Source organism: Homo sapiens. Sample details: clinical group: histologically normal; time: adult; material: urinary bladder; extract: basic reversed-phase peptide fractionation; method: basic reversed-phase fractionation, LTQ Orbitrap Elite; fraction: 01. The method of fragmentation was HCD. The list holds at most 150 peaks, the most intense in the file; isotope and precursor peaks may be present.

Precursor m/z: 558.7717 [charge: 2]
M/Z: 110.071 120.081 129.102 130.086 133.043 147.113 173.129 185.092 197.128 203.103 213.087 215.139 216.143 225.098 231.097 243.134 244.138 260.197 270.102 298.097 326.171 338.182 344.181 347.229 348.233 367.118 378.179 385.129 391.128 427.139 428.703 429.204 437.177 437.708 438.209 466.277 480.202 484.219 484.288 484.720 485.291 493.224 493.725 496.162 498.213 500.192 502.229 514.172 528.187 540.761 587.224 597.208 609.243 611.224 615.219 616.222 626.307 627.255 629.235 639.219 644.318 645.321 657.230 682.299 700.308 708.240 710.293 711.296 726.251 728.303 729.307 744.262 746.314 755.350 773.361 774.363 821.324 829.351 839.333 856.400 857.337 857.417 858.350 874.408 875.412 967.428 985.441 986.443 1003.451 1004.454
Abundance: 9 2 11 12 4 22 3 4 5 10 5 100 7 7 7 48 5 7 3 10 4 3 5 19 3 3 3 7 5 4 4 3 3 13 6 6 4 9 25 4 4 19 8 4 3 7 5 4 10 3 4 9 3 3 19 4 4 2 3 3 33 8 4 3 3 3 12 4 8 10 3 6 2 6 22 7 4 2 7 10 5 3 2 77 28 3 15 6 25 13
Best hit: LETEC(+57.02)HSLK - 99%
Modifications: carbamidomethylation on C5; Formula: C46H77N13O17S; Error: +0.7 ppm; Bonds covered: 8 of 8; Protein match: Sarcolemmal membrane-associated protein (SLMAP, Q14BN4); Organism: Homo sapiens
Marked peaks: 215.139 [a2] | 874.408 [y7] | 243.134 [b2] | 644.318 [y5] | 875.412 [y7 13C] | 1003.451 [y8] | 484.288 [y4] | 773.361 [y6] | 147.113 [y1] | 493.224 [y8-H2O 2+] | 347.229 [y3] | 985.441 [y8-H2O] | 437.708 [y7 2+] | 1004.454 [y8 13C] | 130.086 [y1-NH3] | 129.102 [y1-H2O] | 298.097 [internal C(+57.02)H] | 856.400 [y7-H2O] | 203.103 [internal ET-CO] | 528.187 [internal TEC(+57.02)H] | 110.071 [imm H] | 645.321 [y5 13C] | 493.725 [y8-H2O 2+ 13C] | 385.129 [internal C(+57.02)HS] | 839.333 [b7-H2O] | 260.197 [y2] | 225.098 [internal HS] | 216.143 [a2 13C] | 774.363 [y6 13C] | 231.097 [internal ET] | 755.350 [y6-H2O] | 986.443 [y8-H2O 13C] | 466.277 [y4-H2O] | 438.209 [y7 2+ 13C] | 857.337 [b7] | 502.229 [y8 2+] | 391.128 [internal TEC(+57.02)] | 244.138 [b2 13C] | 344.181 [b3] | 213.087 [internal ET-H2O] | 428.703 [y7-H2O 2+] | 427.139 [internal EC(+57.02)H] | 133.043 [imm C(cam)] | 626.307 [y5-H2O] | 514.172 [internal EC(+57.02)HS] | 485.291 [y4 13C] | 326.171 [b3-H2O] | 498.213 [internal C(+57.02)HSL] | 429.204 [y7-H2O 2+ 13C] | 367.118 [internal C(+57.02)HS-H2O] | 338.182 [internal HSL] | 378.179 [y6-H2O 2+] | 270.102 [internal C(+57.02)H-CO] | 348.233 [y3 13C] | 829.351 [a7]